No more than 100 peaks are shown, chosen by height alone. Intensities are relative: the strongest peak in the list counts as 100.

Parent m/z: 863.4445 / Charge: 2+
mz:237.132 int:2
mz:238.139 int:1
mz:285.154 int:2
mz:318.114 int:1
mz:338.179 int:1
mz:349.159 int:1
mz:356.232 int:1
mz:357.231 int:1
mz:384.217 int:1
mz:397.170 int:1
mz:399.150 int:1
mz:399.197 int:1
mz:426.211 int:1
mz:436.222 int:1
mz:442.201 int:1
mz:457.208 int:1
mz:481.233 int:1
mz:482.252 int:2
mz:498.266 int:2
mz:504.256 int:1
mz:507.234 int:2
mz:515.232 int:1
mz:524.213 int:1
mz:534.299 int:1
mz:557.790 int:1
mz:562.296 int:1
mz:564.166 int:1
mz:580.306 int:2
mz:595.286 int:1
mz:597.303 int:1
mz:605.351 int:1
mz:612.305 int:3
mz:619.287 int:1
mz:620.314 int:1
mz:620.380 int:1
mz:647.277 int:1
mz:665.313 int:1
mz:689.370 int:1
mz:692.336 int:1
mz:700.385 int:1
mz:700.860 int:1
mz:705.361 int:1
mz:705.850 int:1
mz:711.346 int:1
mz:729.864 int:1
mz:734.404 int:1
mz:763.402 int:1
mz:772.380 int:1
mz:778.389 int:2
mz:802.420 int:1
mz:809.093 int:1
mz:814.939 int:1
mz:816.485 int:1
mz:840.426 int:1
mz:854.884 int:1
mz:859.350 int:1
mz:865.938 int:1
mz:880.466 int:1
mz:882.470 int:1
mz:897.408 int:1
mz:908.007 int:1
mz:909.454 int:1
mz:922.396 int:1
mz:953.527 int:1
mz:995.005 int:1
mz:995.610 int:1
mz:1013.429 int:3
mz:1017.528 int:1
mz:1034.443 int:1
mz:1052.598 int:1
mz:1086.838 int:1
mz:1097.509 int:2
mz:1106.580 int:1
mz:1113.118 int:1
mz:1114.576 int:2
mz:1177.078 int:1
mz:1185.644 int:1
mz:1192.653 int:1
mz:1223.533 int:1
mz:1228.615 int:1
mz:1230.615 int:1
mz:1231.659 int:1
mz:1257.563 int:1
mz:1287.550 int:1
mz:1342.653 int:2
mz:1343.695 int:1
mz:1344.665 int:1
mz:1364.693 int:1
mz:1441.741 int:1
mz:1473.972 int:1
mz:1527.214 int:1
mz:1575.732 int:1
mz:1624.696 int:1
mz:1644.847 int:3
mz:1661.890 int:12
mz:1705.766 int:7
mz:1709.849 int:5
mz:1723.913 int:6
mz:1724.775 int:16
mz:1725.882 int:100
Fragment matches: y4 = 507.23, y5 +I = 620.31, y7 +FL = 880.47, y8 +H = 1017.53, y9 +P = 1114.58, y9^2 = 557.79, y10 +N = 1228.62, y11 +N = 1342.65, y12 +V = 1441.74, y13^2 +N = 778.39, b3 +GLN = 285.15, b4 +V = 384.22, b5 +N = 498.27, b6 +N = 612.31, b10 = 1106.58, y8-64 = 953.53, b5-17 = 481.23, b6-17 = 595.29, b7-17 = 692.34, p = 1725.88
Ranked matches:
#1 GLNVNNPHFLIM[+15.9949]QGR (90%)
Modifications: oxidation on M12
Error: -2.1 ppm
Matched intensity: 53%
Cleavages seen: 9 of 14
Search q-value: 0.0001
Protein: Structural maintenance of chromosomes protein 2 (Smc2, Q8CG48)
Protein positions: 135-149
Measured neutral mass: 1724.874 Da
Specificity: one end was not made by the enzyme
Residues the ladder does not order: G1-L2, F9-L10, M12-R15

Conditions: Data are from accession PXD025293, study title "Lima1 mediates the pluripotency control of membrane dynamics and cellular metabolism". In terms of species, the sample is from Mus musculus. The sample: treatment: proximity-dependent biotinylation of Lima1 interactors; extract: anti-biotin antibody enrichment of biotinylated peptides. Protein digestion was performed with trypsin. Acquisition was done on timsTOF Pro. Fragment peaks have been charge-reduced to 1+ wherever their charge could be determined.